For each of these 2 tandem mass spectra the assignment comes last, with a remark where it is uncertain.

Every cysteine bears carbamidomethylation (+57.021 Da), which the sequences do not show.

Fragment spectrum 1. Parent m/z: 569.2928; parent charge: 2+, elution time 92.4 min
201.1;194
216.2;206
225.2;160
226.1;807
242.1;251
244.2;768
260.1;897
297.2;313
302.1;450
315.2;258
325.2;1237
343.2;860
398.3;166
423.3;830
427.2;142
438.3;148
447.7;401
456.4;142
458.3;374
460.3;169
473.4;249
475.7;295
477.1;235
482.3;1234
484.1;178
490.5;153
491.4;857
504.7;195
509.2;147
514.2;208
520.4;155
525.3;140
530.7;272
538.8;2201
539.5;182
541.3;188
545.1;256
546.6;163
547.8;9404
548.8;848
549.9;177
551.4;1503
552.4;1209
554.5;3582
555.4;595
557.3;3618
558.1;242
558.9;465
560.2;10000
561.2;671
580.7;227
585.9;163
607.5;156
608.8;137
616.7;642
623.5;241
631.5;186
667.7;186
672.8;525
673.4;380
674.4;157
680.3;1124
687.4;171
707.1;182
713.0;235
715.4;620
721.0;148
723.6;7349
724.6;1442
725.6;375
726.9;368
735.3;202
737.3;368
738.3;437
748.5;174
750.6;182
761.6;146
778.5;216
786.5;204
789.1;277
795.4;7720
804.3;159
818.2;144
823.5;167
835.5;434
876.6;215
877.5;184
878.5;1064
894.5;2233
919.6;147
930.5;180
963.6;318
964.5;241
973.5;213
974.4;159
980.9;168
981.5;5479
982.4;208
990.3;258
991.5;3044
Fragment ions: 260.1 is y2+ +LK; 423.3 is y3+ +Y; 680.3 is y5+ +QE; 795.4 is y6+ +D; 894.5 is y7+ +V; 981.5 is y8+ +S; 491.4 is y8++; 244.2 is b2+ +[Carbamyl]-LS; 343.2 is b3+ +V; 458.3 is b4+ +D; 715.4 is b6+ +QE; 878.5 is b7+ +Y; 991.5 is b8+ +L; 242.1 is y2-H2O+; 482.3 is y8-H2O++; 226.1 is b2-H2O+; 325.2 is b3-H2O+; 973.5 is b8-H2O+; 216.2 is a2+; 315.2 is a3+; 560.2 is precursor-H2O++; 982.4 is y8+ iso1
Suggested sequence: [Carbamyl]-LSVDQEYLK
P(correct): 80%

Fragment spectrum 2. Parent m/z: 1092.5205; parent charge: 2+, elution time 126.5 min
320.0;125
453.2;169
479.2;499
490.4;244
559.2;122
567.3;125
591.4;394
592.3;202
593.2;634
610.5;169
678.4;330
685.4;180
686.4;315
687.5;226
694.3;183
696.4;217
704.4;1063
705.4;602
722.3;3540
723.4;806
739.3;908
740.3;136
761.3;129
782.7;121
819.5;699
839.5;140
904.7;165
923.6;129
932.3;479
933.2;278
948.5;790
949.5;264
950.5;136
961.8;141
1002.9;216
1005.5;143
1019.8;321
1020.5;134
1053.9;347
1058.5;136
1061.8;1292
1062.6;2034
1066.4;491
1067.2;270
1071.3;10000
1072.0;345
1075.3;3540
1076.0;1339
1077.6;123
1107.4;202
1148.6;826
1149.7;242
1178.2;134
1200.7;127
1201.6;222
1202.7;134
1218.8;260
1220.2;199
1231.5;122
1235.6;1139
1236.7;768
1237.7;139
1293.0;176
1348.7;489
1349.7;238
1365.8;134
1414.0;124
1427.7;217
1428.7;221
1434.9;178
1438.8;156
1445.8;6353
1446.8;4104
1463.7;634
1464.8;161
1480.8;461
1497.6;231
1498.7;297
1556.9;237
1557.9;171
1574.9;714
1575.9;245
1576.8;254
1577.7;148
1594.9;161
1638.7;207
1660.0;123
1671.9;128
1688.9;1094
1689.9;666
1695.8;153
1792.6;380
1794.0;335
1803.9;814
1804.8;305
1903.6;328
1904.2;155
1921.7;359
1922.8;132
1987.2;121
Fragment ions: 490.4 is y4+; 591.4 is y5+ +T; 704.4 is y6+ +L; 948.5 is y8+ +ED; 1061.8 is y9+ +L; 1148.6 is y10+ +S; 1235.6 is y11+ +S; 1445.8 is y13+ +PL; 1574.9 is y14+ +E; 1688.9 is y15+ +N; 1803.9 is y16+ +D; 739.3 is b6+; 949.5 is b8+ +PL; 1480.8 is b13+; 686.4 is y6-H2O+; 1427.7 is y13-H2O+; 1428.7 is y13-NH3+; 1556.9 is y14-H2O+; 593.2 is b5-NH3+; 722.3 is b6-NH3+; 932.3 is b8-NH3+; 1463.7 is b13-NH3+; 705.4 is y6+ iso1; 723.4 is b6-NH3+ iso1; 740.3 is b6+ iso1; 933.2 is b8-NH3+ iso1; 950.5 is b8+ iso1; 1149.7 is y10+ iso1; 1446.8 is y13+ iso1; 1464.8 is b13-NH3+ iso1; 1557.9 is y14-H2O+ iso1; 1689.9 is y15+ iso1; 1804.8 is y16+ iso1
Suggested sequence: [Carbamyl]-HTVDNEPLSSLEDLTDEVK
P(correct): 90%
Calculated mass: 2183.0230 Da
Mass error: +1.6 ppm

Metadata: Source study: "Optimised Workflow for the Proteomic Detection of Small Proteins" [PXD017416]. The sample is from Bacillus subtilis subsp. subtilis str. 168. Sample conditions: strain: 168 trp+; material: cells; extract: Lys-C digest; method: LTQ Orbitrap Elite, CID. Tandem mass spectra were obtained by CID. The fragment scans are low resolution (about ±0.5 m/z).